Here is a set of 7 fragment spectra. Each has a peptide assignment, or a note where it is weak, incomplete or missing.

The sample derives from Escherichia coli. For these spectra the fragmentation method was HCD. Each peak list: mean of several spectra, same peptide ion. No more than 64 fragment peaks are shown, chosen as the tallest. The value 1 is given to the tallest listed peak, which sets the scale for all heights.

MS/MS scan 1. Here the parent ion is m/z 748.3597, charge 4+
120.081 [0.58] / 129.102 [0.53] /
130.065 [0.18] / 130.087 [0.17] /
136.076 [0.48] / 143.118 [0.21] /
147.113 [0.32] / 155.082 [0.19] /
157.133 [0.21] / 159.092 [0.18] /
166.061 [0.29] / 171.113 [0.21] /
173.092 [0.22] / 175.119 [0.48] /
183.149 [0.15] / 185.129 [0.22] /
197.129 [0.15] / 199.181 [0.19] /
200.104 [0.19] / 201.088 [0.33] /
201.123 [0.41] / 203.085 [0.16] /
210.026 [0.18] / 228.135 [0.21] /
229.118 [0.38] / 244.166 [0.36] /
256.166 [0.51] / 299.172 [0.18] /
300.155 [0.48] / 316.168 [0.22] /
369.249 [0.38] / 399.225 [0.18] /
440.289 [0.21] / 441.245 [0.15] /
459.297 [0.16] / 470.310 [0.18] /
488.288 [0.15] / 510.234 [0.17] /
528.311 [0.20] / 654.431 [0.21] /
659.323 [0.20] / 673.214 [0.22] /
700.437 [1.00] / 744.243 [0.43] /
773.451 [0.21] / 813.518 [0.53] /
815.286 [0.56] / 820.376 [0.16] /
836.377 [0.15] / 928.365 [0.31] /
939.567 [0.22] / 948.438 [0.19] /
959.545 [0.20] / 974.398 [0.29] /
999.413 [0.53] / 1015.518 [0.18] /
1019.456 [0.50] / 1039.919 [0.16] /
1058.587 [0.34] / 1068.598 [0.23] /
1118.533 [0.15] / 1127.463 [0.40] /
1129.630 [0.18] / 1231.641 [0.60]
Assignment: AENN[Deamidated]GKNIC[Carbamidomethyl]MVYAHNDDMVIGAIQAIK - uncertain, 60% / AENNGKN[Deamidated]IC[Carbamidomethyl]MVYAHNDDMVIGAIQAIK - outside chance, 10% / AENNGKNIC[Carbamidomethyl]MVYAHN[Deamidated]DDMVIGAIQAIK - outside chance, 10% / AEN[Deamidated]NGKNIC[Carbamidomethyl]MVYAHNDDMVIGAIQAIK - outside chance, 10%
Fragment annotation for the leading candidate:
mz,ion
700.437,y7
813.518,y8
129.102,y1-H2O
136.076,imm(Y)
201.088,b2
147.113,y1
974.398,b17²⁺
173.092,a2
130.087,y1-NH3
459.297,y4
1039.919,b18²⁺

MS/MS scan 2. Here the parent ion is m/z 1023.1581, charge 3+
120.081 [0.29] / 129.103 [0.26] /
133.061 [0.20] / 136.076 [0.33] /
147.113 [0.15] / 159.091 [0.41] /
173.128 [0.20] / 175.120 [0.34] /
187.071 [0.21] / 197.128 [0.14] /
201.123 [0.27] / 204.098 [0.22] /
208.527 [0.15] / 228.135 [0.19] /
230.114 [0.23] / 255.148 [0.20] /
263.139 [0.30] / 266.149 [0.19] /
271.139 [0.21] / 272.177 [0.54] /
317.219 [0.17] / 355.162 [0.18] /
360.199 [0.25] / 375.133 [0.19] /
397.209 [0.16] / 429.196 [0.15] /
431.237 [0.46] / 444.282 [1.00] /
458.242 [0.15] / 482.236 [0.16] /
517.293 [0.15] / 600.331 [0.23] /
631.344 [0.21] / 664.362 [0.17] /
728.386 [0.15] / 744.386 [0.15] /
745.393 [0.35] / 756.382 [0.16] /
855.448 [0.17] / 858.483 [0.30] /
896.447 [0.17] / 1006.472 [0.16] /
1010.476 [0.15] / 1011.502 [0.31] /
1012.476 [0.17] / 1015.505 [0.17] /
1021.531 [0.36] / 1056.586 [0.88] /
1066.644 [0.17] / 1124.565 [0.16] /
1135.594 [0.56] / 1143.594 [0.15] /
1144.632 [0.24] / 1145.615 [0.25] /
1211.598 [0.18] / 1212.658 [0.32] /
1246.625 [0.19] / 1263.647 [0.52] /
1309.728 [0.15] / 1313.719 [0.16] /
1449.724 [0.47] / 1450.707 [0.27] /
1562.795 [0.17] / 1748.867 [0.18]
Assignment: AAQLGSDIVLQC[Carbamidomethyl]DVAEDASIDTMFAELGK - probable, 90%
Order taken from the database: A1-Q3, L4-I8, L10-A18, T22-M23, A25-E26, L27-G28
Fragment annotation:
mz,ion
1011.502,y9
120.081,imm(F)
129.103,y1-H2O
271.139,b3
1211.598,y11
896.447,y8
664.362,y6
317.219,y3
855.448,b9
1124.565,y10
756.382,b8
517.293,y5
728.386,a8
147.113,y1

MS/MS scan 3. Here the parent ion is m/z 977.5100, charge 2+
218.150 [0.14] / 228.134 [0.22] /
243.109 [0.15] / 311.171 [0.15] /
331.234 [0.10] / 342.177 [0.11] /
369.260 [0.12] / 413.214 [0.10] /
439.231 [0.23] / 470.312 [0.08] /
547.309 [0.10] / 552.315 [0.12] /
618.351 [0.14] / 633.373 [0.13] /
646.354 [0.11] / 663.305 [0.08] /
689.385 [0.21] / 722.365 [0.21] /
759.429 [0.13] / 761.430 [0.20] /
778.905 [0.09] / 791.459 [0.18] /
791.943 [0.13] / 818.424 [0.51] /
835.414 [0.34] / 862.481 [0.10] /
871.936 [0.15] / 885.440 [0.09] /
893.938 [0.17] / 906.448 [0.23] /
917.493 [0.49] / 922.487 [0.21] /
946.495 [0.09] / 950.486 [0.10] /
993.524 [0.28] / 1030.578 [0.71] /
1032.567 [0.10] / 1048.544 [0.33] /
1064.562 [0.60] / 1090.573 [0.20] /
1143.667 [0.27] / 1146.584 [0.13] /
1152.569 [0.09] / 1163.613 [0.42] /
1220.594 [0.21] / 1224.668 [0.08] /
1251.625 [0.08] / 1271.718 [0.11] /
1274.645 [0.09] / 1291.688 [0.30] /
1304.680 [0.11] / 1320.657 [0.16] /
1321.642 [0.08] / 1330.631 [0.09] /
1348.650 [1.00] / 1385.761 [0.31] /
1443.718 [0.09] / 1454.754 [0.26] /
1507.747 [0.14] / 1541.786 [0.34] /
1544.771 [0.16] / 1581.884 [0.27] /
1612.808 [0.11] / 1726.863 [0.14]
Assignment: AN[Deamidated]GQPVN[Deamidated]QILVEAATDIAK - uncertain, 60% / AN[Deamidated]GQ[Deamidated]PVNQILVEAATDIAK - outside chance, 35%
Fragment annotation for the leading candidate:
mz,ion
1030.578,y10
818.424,y8
917.493,y9
1143.667,y11
689.385,y7
218.150,y2
618.351,y6
791.943,y15²⁺
1271.718,y12
547.309,y5
331.234,y3

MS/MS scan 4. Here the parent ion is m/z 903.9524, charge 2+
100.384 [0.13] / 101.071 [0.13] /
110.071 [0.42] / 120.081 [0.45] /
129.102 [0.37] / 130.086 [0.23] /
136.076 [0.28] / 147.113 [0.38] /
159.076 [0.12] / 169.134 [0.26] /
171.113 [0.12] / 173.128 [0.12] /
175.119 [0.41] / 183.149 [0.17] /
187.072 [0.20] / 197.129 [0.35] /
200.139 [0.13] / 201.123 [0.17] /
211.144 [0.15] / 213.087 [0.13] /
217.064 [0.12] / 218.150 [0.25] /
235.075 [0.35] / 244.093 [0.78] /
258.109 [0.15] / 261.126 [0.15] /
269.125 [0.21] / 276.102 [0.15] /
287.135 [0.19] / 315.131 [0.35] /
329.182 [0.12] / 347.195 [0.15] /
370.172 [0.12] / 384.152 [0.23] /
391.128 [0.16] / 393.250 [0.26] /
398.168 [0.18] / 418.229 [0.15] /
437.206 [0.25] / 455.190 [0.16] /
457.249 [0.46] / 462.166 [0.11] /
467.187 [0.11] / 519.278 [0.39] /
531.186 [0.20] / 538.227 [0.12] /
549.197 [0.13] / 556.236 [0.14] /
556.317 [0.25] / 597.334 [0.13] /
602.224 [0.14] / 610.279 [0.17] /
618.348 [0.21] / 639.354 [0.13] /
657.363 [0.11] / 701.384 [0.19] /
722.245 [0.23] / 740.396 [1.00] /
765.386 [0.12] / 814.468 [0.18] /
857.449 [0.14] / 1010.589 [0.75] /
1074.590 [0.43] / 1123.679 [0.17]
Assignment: ADGAM[Oxidation]SALPVLM[Oxidation]VTAEAK - secure, 99%
Order taken from the database: A1-D2, A7-L8, P9-L11
Fragment annotation:
mz,ion
244.093,b3
1010.589,y10-CH4SO
457.249,PVLM[Oxidation] internal
1074.590,y10
519.278,y5
147.113,y1
129.102,y1-H2O
315.131,b4
556.317,PVLM[Oxidation]V internal
218.150,y2
130.086,y1-NH3
618.348,y6
187.072,b2
531.186,b6-H2O
287.135,a4
701.384,y7-CH4SO
398.168,b5-CH4SO
814.468,y8-CH4SO
1123.679,y11-CH4SO
201.123,y2-NH3
391.128,DGAM[Oxidation] internal
276.102,GAM[Oxidation] internal
347.195,y3
418.229,y4
602.224,b7-H2O
556.236,b7-CH4SO
549.197,b6
200.139,y2-H2O
329.182,y3-H2O
159.076,a2
765.386,y7
462.166,b5
657.363,PVLM[Oxidation]VT internal

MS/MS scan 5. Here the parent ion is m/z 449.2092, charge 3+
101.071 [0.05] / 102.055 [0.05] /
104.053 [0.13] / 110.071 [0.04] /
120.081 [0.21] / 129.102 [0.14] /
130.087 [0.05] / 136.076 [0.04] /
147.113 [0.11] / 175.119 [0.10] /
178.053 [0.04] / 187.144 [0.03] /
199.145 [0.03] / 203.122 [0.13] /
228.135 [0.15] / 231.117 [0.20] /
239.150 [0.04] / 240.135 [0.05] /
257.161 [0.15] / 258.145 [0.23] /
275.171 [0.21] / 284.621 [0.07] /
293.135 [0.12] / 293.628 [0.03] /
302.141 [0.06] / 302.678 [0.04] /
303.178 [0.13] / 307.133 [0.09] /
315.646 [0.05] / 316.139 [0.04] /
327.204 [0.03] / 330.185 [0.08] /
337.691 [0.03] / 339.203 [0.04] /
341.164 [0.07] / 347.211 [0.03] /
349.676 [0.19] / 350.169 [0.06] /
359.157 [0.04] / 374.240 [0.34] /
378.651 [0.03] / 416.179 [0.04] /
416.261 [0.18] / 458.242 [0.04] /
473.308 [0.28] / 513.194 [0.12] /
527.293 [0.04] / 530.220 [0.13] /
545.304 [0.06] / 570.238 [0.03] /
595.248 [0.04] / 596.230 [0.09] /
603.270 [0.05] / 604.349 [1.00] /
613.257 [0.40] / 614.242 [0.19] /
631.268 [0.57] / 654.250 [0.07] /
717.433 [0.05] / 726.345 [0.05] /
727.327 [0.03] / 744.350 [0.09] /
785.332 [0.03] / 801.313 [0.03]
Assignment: AEHSNN[Deamidated]FELGAR - uncertain, 45% / AEHSN[Deamidated]NFELGAR - uncertain, 40%
Fragment annotation for the leading candidate:
mz,ion
120.081,imm(F)
416.261,y4
303.178,y3
175.119,y1
654.250,b6
545.304,y5
102.055,imm(E)
527.293,y5-H2O
110.071,imm(H)
801.313,b7

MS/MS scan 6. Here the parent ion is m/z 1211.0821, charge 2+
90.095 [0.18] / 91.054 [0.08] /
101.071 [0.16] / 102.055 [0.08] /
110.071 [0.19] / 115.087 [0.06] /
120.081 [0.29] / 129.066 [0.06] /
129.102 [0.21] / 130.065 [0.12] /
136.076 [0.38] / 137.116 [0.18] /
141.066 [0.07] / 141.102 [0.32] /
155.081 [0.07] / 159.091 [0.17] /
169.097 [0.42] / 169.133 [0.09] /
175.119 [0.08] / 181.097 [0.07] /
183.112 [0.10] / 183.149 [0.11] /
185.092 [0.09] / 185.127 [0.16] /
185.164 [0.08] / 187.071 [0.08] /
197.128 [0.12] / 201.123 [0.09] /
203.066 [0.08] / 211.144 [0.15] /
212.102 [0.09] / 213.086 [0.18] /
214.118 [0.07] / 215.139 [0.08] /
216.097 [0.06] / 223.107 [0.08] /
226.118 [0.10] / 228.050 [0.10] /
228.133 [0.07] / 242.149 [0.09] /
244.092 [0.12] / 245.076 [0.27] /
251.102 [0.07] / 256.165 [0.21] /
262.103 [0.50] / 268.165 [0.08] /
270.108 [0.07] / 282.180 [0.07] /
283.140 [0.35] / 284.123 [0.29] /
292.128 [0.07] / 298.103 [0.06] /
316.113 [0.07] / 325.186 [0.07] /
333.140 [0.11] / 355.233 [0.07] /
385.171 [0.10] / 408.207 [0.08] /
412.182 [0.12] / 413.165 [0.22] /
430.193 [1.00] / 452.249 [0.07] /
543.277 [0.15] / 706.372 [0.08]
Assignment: AALVNADQTLSETWSYQLPANE - probable, 90%
Order taken from the database: A1-L3, N5-Q17, N21-E22
Fragment annotation:
mz,ion
430.193,y4
262.103,y2
136.076,imm(Y)
283.140,PAN internal
245.076,y2-NH3
413.165,y4-NH3
256.165,b3
159.091,imm(W)
101.071,imm(Q)
543.277,y5
244.092,y2-H2O
412.182,y4-H2O
333.140,y3
102.055,imm(E)
452.249,b5-NH3
355.233,b4
316.113,y3-NH3
282.180,LPA internal
115.087,a2

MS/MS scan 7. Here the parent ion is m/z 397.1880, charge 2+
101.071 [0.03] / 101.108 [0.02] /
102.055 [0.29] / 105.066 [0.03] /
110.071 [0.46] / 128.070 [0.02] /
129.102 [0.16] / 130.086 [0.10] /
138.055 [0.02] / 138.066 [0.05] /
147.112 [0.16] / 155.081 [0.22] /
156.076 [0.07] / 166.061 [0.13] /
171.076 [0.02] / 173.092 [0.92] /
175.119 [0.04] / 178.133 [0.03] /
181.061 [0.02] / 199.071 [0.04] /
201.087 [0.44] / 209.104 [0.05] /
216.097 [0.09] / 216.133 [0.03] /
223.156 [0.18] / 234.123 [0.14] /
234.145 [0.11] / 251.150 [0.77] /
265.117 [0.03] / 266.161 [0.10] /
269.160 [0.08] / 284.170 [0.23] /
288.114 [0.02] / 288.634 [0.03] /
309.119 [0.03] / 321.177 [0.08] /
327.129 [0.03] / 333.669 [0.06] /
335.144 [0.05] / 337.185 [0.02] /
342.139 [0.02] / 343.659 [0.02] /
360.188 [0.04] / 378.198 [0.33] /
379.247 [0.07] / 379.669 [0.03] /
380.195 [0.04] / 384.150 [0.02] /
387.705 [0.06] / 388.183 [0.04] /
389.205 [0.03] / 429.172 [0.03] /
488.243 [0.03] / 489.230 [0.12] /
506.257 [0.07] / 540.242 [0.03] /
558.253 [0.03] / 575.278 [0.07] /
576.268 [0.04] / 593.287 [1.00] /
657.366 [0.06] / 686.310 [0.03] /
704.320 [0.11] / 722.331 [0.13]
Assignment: AESQGSSK - secure, 99%
Order taken from the database: none
Fragment annotation:
mz,ion
593.287,y6
173.092,a2
201.087,b2
378.198,y4
102.055,imm(E)
129.102,y1-H2O
147.112,y1
722.331,y7
489.230,y5-NH3
704.320,y7-H2O
234.145,y2
130.086,y1-NH3
216.097,SQ internal
321.177,y3
506.257,y5
575.278,y6-H2O
360.188,y4-H2O
388.183,p-H2O²⁺
488.243,y5-H2O
216.133,y2-H2O
101.071,imm(Q)
288.634,y6-NH3²⁺
101.108,imm(K)